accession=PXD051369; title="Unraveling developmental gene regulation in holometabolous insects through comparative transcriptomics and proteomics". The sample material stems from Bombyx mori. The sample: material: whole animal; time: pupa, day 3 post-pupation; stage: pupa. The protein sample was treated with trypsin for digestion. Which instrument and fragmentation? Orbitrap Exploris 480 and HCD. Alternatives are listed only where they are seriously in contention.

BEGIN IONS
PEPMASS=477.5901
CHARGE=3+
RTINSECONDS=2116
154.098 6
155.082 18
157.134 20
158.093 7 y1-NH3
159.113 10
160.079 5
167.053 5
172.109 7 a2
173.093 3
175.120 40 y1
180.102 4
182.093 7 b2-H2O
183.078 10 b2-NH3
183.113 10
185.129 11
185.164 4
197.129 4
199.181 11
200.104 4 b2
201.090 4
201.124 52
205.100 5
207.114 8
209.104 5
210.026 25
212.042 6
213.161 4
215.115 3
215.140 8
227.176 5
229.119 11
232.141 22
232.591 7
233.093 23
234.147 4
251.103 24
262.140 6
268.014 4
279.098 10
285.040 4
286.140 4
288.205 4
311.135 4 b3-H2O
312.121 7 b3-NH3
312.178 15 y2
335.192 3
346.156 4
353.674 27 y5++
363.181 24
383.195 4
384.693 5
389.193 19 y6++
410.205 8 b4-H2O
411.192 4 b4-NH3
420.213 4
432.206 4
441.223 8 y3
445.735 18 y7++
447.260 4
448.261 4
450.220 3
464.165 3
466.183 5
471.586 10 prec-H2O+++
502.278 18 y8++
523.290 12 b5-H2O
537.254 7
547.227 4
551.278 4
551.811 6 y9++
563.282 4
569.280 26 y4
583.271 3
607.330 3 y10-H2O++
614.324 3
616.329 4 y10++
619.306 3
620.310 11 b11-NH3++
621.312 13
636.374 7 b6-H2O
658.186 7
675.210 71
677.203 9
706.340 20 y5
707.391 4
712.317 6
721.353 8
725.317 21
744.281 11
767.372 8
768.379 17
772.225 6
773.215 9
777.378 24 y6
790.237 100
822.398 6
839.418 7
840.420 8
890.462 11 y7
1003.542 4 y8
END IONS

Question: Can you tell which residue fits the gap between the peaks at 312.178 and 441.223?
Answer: The distance between the peaks is 129.045, which fits the residue mass of glutamate (E), 129.043.

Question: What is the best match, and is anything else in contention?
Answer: QAEVLLAHQEHR
Match probability: 0.99
Other possibilities: none close

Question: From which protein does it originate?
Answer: Spectrin beta chain (A0A8R2R021), residues 1180 to 1191 (shared; other genes: 10).